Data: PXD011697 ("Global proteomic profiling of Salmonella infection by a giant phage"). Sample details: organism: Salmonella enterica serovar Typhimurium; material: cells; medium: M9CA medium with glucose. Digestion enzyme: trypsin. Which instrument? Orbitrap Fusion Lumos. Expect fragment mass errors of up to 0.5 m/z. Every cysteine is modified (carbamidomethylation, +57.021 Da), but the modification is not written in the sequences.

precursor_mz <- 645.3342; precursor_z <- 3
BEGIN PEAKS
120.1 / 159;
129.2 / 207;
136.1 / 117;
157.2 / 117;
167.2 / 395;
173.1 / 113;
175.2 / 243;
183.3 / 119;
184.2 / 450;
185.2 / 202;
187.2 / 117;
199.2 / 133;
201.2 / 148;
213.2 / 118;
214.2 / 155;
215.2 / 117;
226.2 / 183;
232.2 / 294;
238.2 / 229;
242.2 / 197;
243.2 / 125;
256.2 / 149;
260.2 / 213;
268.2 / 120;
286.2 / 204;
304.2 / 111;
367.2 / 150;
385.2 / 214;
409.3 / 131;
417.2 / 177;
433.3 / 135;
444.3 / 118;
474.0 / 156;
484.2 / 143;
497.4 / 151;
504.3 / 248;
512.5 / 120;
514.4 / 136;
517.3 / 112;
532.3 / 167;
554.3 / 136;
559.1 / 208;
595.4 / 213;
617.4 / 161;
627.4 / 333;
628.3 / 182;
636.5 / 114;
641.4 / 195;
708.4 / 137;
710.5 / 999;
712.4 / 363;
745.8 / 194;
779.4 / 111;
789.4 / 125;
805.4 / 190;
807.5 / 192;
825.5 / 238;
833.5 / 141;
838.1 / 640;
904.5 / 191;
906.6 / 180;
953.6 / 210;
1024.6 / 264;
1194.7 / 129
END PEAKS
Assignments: 710.5: y13^2, 838.1: y16^2, 712.4: y6, 232.2: a2, 1024.6: y9, 175.2: y1, 825.5: y7, 260.2: b2, 953.6: y8, 286.2: y2-H2O, 242.2: b2-H2O, 641.4: y5, 417.2: y3, 554.3: y4, 1194.7: y11, 789.4: y15^2, 444.3: b4, 304.2: y2
Peptide call: QMPSAPQGLAQLASHIER
Posterior probability: 0.99
Mass error: -1.7 ppm
Matched intensity: 38%
Bond coverage: 14 of 17
Neutral mass: 1932.981 Da